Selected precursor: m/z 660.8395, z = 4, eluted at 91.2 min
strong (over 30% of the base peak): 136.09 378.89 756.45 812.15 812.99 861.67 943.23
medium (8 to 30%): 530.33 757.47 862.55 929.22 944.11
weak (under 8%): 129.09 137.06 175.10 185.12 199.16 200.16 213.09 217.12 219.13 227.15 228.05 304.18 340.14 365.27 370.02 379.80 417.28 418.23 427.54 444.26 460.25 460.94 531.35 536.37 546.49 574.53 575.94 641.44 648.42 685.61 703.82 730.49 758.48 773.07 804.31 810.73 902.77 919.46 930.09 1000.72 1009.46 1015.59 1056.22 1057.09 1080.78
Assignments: 136.09 -> imm(Y) | 175.10 -> y1+ | 199.16 -> b2-H2O+ | 217.12 -> b2+ | 378.89 -> y6++ | 417.28 -> y3+ | 418.23 -> y3+ M+1 | 460.25 -> y7++ | 530.33 -> y4+ | 531.35 -> y4+ M+1 | 641.44 -> y5-H2O+ | 703.82 -> b11++ | 756.45 -> y6+ | 757.47 -> y6+ M+1 | 812.15 -> b13++ | 861.67 -> b14++ | 919.46 -> y7+ | 943.23 -> b15++ | 1056.22 -> b17++
What it could be:
#1 SEMLRDIIREYTDVYPEIIER 99%
Chemical formula: C116H186N30O38S; Error: +0.9 ppm; From protein: Melanoma-associated antigen D1 (Maged1, Q9QYH6); Protein positions: 492-512; Observed mass: 2639.329 Da; Order not fixed by the main ion series: S1-E2, M3-Y11, T12-D13, P16-E17, I19-E20

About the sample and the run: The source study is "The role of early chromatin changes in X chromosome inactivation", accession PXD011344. The sample was prepared from Mus musculus. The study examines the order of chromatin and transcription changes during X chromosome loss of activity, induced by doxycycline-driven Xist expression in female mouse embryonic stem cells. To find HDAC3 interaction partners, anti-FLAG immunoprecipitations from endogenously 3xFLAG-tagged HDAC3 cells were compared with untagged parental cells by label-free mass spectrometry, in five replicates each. Conditions of this sample: strain: TX1072 female embryonic stem cell line or derived clone; material: embryonic stem cell nuclear extract; extract: anti-FLAG immunoprecipitation, on-bead digest. The protein sample was treated with trypsin for digestion. Tandem mass spectra were obtained on Orbitrap Fusion by means of HCD fragmentation. Fragment masses are of low resolution, good to about 0.5 m/z.